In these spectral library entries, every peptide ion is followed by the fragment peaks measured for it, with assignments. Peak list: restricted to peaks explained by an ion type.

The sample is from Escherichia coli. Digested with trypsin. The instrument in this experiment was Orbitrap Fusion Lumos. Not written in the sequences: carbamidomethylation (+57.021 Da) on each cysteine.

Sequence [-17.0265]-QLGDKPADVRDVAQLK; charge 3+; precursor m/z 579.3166
	mz:129.102; h:18; label:y(1)-H2O
	mz:130.086; h:5; label:y(1)-NH3
	mz:147.113; h:9; label:y(1)
	mz:197.128; h:4; label:a(2)
	mz:225.123; h:3; label:b(2)
	mz:242.186; h:2; label:y(2)-H2O
	mz:244.129; h:2; label:internal DK
	mz:260.197; h:6; label:y(2)
	mz:284.124; h:3; label:internal PAD
	mz:301.150; h:1; label:internal GDK
	mz:371.229; h:1; label:y(3)-NH3
	mz:397.172; h:2; label:b(4)
	mz:412.219; h:3; label:internal DKPA
	mz:456.269; h:3; label:y(8)-NH3^2+
	mz:459.293; h:1; label:y(4)
	mz:464.782; h:100; label:y(8)^2+
	mz:504.611; h:3; label:y(14)^3+
	mz:507.256; h:4; label:b(5)-H2O
	mz:525.267; h:2; label:b(5)
	mz:557.814; h:1; label:y(10)^2+
	mz:558.362; h:2; label:y(5)
	mz:573.312; h:2; label:p-H2O^3+
	mz:573.647; h:3; label:p-NH3^3+
	mz:589.794; h:3; label:b(11)^2+
	mz:597.336; h:1; label:y(11)-H2O^2+
	mz:597.831; h:1; label:y(11)-NH3^2+
	mz:606.341; h:31; label:y(11)^2+
	mz:639.328; h:3; label:b(12)^2+
	mz:654.319; h:1; label:internal PADVRD
	mz:670.391; h:3; label:y(12)^2+
	mz:673.388; h:2; label:y(6)
	mz:674.847; h:6; label:b(13)^2+
	mz:730.369; h:1; label:b(14)-NH3^2+
	mz:738.876; h:11; label:b(14)^2+
	mz:756.412; h:2; label:y(14)^2+
	mz:790.373; h:3; label:b(8)-H2O
	mz:795.417; h:2; label:b(15)^2+
	mz:795.919; h:2; label:b(15)^2+ isotope
	mz:808.384; h:24; label:b(8)
Reliability: very high

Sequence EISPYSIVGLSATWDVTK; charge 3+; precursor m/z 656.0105
	mz:136.076; h:13; label:imm Y
	mz:201.123; h:10; label:internal IS
	mz:215.139; h:62; label:a(2)
	mz:225.123; h:11; label:b(2)-H2O
	mz:233.128; h:33; label:internal PY-CO
	mz:243.133; h:21; label:b(2)
	mz:248.160; h:30; label:y(2)
	mz:258.144; h:12; label:internal GLS
	mz:261.123; h:9; label:internal PY
	mz:312.155; h:22; label:b(3)-H2O
	mz:330.145; h:31; label:internal SPY-H2O
	mz:347.228; h:29; label:y(3)
	mz:348.155; h:36; label:internal SPY
	mz:375.196; h:11; label:y(6)^2+
	mz:403.162; h:17; label:internal TWD
	mz:461.240; h:12; label:internal ISPY
	mz:462.255; h:27; label:y(4)
	mz:572.272; h:12; label:b(5)-H2O
	mz:617.330; h:9; label:internal PYSIVG
	mz:648.336; h:62; label:y(5)
	mz:659.303; h:27; label:b(6)-H2O
	mz:677.315; h:18; label:b(6)
	mz:731.376; h:9; label:y(6)-H2O
	mz:749.383; h:67; label:y(6)
	mz:762.406; h:8; label:a(7)
	mz:772.388; h:13; label:b(7)-H2O
	mz:790.401; h:20; label:b(7)
	mz:802.408; h:14; label:y(7)-H2O
	mz:820.420; h:61; label:y(7)
	mz:889.444; h:21; label:y(8)-H2O
	mz:907.452; h:100; label:y(8)
	mz:928.478; h:10; label:b(9)-H2O
	mz:946.486; h:27; label:b(9)
	mz:1059.548; h:21; label:y(10)-H2O
	mz:1077.558; h:63; label:y(10)
	mz:1176.623; h:11; label:y(11)
	mz:1177.629; h:13; label:y(11) isotope
Reliability: very high

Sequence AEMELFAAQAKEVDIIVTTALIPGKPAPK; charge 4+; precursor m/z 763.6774
	mz:120.081; h:4; label:imm F
	mz:129.102; h:7; label:y(1)-H2O
	mz:155.081; h:9; label:internal PG
	mz:173.092; h:40; label:a(2)
	mz:183.113; h:4; label:internal VT-H2O
	mz:186.124; h:4; label:internal GK
	mz:201.087; h:36; label:b(2)
	mz:201.123; h:4; label:internal VT
	mz:226.155; h:5; label:y(2)-H2O
	mz:244.166; h:18; label:y(2)
	mz:261.090; h:20; label:internal EM
	mz:261.160; h:4; label:internal LF
	mz:283.176; h:14; label:internal PGK
	mz:332.128; h:10; label:b(3)
	mz:347.716; h:6; label:y(7)^2+
	mz:374.174; h:6; label:internal MEL
	mz:412.255; h:20; label:y(4)
	mz:451.266; h:14; label:internal PGKPA
	mz:461.170; h:7; label:b(4)
	mz:597.369; h:7; label:y(6)
	mz:646.901; h:7; label:y(13)^2+
	mz:694.425; h:100; label:y(7)
	mz:767.367; h:10; label:b(14)^2+
	mz:807.510; h:28; label:y(8)
	mz:823.907; h:4; label:b(15)^2+
	mz:826.817; h:6; label:y(24)^3+
	mz:864.514; h:5; label:y(25)^3+
	mz:920.594; h:24; label:y(9)
	mz:991.631; h:18; label:y(10)
	mz:1092.677; h:16; label:y(11)
	mz:1193.728; h:16; label:y(12)
Reliability: very high